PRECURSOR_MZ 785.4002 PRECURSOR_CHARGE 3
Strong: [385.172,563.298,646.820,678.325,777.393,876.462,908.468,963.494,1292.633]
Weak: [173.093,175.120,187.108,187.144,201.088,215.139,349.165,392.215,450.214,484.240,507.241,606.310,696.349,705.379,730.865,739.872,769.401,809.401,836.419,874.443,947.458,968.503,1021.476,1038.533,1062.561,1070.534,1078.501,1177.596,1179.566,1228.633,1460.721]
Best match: LTGM(+15.99)SFRVPTADVSVVDLTC(+71.04)R
Confidence in the match: 90%
Chemical formula: C100H168N28O33S2 | Calculated monoisotopic mass: 2353.1770 Da | Intensity explained: 85% | Cleavages seen: 14 of 20 | From protein: glyceraldehyde-3-phosphate dehydrogenase (phosphorylating) (TPI/GAP, D7FP79) | Protein's organism: Ectocarpus siliculosus
Ions assigned:
m/z 175.120: y(1) +R
m/z 349.165: y(2) +C(+71.04)
m/z 450.214: y(3) +T
m/z 563.298: y(4) +L
m/z 678.325: y(5) +D
m/z 777.393: y(6) +V
m/z 876.462: y(7) +V
m/z 963.494: y(8) +S
m/z 1062.561: y(9) +V
m/z 968.503: y(17)^2
m/z 1070.534: y(19)^2 +GM(+15.99)
m/z 215.139: b(2) +LT
m/z 809.401: b(7)
m/z 908.468: b(8) +V
m/z 1177.596: b(11) +PTA
m/z 1292.633: b(12) +D
m/z 646.820: b(12)^2
m/z 696.349: b(13)^2 +V
m/z 739.872: b(14)^2 +S
m/z 1038.533: y(19)-64^2
m/z 1228.633: b(12)-64
m/z 1460.721: b(14)-18
m/z 730.865: b(14)-18^2
m/z 187.144: a(2)
m/z 173.093: TA internal
m/z 187.108: VS internal
m/z 385.172: PTAD internal
m/z 484.240: PTADV internal

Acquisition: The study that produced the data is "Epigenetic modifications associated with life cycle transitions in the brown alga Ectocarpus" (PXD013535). The sample was sourced from Ectocarpus siliculosus. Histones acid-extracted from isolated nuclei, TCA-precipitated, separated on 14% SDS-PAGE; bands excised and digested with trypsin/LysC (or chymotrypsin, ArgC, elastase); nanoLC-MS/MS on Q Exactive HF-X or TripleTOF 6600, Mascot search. Recorded for this sample: strain: Ec32; material: histones from isolated nuclei; extract: acid-extracted histones, SDS-PAGE gel band, protease digest. Digested with trypsin. Tandem mass spectra were obtained on Q Exactive HF-X by means of HCD fragmentation.